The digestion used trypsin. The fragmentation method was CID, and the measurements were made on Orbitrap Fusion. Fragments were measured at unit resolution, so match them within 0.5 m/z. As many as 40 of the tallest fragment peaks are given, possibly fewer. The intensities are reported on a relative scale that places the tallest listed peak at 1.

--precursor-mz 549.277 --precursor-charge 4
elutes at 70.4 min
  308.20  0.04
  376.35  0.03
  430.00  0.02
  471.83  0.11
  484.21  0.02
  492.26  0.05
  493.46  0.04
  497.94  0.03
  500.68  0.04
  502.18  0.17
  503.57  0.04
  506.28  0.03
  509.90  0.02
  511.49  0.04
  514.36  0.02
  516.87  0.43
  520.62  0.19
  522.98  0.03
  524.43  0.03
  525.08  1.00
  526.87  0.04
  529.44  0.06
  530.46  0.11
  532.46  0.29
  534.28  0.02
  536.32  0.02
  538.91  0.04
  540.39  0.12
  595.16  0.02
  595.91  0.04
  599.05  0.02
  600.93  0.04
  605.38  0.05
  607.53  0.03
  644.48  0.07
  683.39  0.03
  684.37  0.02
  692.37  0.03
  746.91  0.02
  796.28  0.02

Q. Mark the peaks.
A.
  525.08 parent-H3PO4^4
  532.46 b12-H3PO4^3
  502.18 y4
  471.83 b10^3
  644.48 y10^2
  605.38 b3
  492.26 b2
  526.87 y9-H3PO4^2
  692.37 b4
  484.21 y4-H2O

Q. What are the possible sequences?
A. [+229.1629]-YVLSSQHRPDIS[+79.9663]PTER [98%]